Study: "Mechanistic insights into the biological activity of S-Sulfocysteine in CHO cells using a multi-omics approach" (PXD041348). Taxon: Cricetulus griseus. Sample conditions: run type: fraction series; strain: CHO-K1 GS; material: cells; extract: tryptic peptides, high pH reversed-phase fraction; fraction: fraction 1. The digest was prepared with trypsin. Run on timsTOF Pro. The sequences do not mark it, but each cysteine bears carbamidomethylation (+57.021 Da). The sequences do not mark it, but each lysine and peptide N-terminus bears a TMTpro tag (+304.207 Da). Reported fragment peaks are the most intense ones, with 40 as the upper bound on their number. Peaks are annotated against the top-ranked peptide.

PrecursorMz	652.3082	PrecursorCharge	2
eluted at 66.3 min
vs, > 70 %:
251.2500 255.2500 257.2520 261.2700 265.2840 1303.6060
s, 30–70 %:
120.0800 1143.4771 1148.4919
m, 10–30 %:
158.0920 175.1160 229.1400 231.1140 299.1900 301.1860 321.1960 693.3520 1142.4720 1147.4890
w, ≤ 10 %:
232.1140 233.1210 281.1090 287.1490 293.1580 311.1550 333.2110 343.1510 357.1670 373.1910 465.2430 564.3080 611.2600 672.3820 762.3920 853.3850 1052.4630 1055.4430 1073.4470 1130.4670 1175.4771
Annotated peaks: y1 = 175.1160, y4 = 611.2600, b1 = 465.2430, b2 = 564.3080, b3 = 693.3520, b4 = 853.3850, y1-NH3 = 158.0920, precursor = 1303.6060, imm(F) = 120.0800
Rank 1: CVECFER
Chance of being right: 90%
Also possible: none
Mods: only the fixed ones; Formula: C48[13C]7H87N13[15N]2O17S2; Calculated monoisotopic mass: 1302.6021 Da; Precursor error: -0.2 ppm; Cleavages seen: 5 of 6; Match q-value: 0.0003; Residues the ladder does not order: F5-E6